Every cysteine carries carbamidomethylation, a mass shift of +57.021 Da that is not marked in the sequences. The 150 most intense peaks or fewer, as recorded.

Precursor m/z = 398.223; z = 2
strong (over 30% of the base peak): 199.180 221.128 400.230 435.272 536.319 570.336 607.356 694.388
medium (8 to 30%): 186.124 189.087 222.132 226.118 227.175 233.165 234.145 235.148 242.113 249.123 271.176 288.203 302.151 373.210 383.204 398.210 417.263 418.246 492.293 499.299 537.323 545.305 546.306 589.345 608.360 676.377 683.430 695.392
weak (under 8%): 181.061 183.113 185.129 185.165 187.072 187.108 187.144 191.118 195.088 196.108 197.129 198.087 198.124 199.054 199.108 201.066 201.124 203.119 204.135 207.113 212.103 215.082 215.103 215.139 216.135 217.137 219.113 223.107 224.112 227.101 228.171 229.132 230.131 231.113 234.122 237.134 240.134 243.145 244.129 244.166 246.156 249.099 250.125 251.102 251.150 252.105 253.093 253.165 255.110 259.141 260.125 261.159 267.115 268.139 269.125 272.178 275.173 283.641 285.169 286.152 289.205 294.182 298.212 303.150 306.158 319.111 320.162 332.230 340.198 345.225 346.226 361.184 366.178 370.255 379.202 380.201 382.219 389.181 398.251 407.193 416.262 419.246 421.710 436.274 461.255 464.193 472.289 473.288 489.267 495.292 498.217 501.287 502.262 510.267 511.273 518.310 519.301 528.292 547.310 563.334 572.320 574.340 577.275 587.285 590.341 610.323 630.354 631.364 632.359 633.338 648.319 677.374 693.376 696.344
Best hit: TSATFLR (99%)
Calculated mass: 794.4287 Da
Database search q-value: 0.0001
Stretches of unproven order: L6-R7
Peak annotations:
  189.09 b2
  242.11 b3-H2O
  260.13 b3
  271.18 y2-NH3
  272.18 y2-NH3 M+1
  288.20 y2
  289.21 y2 M+1
  302.15 int ATF-H2O
  320.16 int ATF
  407.19 int SATF
  417.26 y3-H2O
  418.25 y3-NH3
  419.25 y3-NH3 M+1
  435.27 y3
  436.27 y3 M+1
  518.31 y4-H2O
  536.32 y4
  537.32 y4 M+1
  589.35 y5-H2O
  607.36 y5
  608.36 y5 M+1
  676.38 y6-H2O
  677.37 y6-H2O M+1
  694.39 y6
  695.39 y6 M+1
Another precursor seems to contribute: LIAVPQR (2+, m/z 398.76): b2 227.18, b3 298.21, y3 400.23, y4 499.30, y5 570.34

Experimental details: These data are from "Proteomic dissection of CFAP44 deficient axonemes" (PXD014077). Material from Leishmania mexicana MHOM/GT/2001/U1103 was analysed. The sample: strain: MHOM/GT/2001/U1103 Cas9 T7; material: flagellar skeletons (axonemes) of promastigotes; genotype: parental (Cas9 T7); extract: detergent- and salt-insoluble flagellar skeleton fraction. Protease used: trypsin. Instrument: Q Exactive; fragmentation: HCD.